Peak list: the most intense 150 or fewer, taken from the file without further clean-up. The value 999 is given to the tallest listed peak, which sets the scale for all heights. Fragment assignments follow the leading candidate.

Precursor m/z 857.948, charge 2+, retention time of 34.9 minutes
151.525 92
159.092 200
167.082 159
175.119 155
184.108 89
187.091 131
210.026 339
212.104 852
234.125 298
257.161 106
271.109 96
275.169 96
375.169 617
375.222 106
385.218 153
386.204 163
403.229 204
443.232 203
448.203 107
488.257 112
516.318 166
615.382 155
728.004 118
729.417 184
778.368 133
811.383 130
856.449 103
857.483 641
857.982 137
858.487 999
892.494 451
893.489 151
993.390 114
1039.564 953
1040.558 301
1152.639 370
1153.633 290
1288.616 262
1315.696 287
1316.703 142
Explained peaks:
275.169	y2
403.229	y3
516.318	y4
615.382	y5
729.417	y6
892.494	y7
1039.564	y8
1152.639	y9
1315.696	y10
257.161	y2-H2O
385.218	y3-H2O
386.204	y3-NH3
1153.633	y9 isotope
1316.703	y10 isotope
Top hit: TSPNYIFYNVIQQK - confident, 99%
Modifications: none
Explained intensity: 36%
Bond coverage: 9 of 13
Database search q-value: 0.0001
Neutral mass: 1713.881 Da
Order not fixed by the main ion series: T1-N4, Q13-K14

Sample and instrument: The sample: organism: Plasmodium falciparum; strain: NF54; extract: streptavidin pull-down of biotinylated proteins; method: nanoLC-MS/MS Orbitrap Exploris 480 DDA positive mode. The protease here was trypsin. MS2 fragmentation method: HCD.